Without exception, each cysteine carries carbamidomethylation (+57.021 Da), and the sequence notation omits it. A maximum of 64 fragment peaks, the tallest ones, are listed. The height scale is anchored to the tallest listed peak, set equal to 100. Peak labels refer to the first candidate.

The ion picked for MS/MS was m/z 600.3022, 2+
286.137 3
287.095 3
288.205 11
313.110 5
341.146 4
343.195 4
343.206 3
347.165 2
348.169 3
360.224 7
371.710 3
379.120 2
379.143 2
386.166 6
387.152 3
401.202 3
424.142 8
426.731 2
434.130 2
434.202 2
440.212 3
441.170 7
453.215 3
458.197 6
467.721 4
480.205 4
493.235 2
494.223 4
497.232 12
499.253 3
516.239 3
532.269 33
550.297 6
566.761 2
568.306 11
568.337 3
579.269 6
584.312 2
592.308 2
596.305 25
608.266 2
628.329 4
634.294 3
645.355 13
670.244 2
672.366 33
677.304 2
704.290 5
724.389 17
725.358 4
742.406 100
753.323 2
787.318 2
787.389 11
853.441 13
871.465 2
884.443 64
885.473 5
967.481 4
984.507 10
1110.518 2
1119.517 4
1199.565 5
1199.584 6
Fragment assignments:
y3	360.224
y5	532.269
y6	645.355
y7	742.406
y7++	371.710
y9	984.507
b4	458.197
b7	725.358
y3-NH3	343.195
y6-NH3	628.329
y7-H2O	724.389
y8-NH3	853.441
y8-H2O++	426.731
y9-NH3	967.481
b3-NH3	313.110
b4-NH3	441.170
internal LGD	286.137
internal GDN	287.095
internal GDNV	386.166
internal PLGDN	497.232
internal PLGDNV	596.305
Peptide call: TNNQPLGDNVK - confident
Modified residues: none; Chemical formula: C49H82N16O19; Calculated monoisotopic mass: 1198.5942 Da; Mass error: -3.6 ppm; Explained intensity: 52%; Bond coverage: 6 of 10; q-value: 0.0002

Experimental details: Proteolysis: trypsin. The mass spectrometer was timsTOF Pro.